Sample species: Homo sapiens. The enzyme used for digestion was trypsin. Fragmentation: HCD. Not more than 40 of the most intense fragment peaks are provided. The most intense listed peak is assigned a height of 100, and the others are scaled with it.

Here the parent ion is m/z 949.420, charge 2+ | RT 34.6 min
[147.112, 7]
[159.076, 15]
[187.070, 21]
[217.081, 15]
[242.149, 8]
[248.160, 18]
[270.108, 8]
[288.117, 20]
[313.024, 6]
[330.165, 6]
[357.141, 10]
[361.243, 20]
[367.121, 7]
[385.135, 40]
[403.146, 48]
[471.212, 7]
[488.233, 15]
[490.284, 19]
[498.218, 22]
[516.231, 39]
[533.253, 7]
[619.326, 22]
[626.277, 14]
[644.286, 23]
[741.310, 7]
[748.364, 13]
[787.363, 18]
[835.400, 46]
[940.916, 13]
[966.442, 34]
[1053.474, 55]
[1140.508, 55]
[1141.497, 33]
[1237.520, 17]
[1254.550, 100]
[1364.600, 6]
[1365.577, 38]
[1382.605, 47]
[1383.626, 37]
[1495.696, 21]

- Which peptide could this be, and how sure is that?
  {"N(+0.98)ATDLQNSSMSEEELTK": "99%"}

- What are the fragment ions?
  y1 147.112
a2 159.076
b2 187.070
TD internal 217.081
LQ internal 242.149
y2 248.160
b3-H2O 270.108
b3 288.117
TDL internal 330.165
y3 361.243
b4-H2O 385.135
b4 403.146
a5 488.233
y4 490.284
b5-H2O 498.218
b5 516.231
y5 619.326
b6-H2O 626.277
b6 644.286
b7-NH3 741.310
y6 748.364
y7 835.400
prec-NH3(2+) 940.916
y8 966.442
y9 1053.474
y10 1140.508
y11-NH3 1237.520
y11 1254.550
y12-H2O 1364.600
y12-NH3 1365.577
y12 1382.605
y13 1495.696

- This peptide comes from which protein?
  Peroxisomal biogenesis factor 19 (PEX19, P40855), residues 139 to 155.

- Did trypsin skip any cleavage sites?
  None present.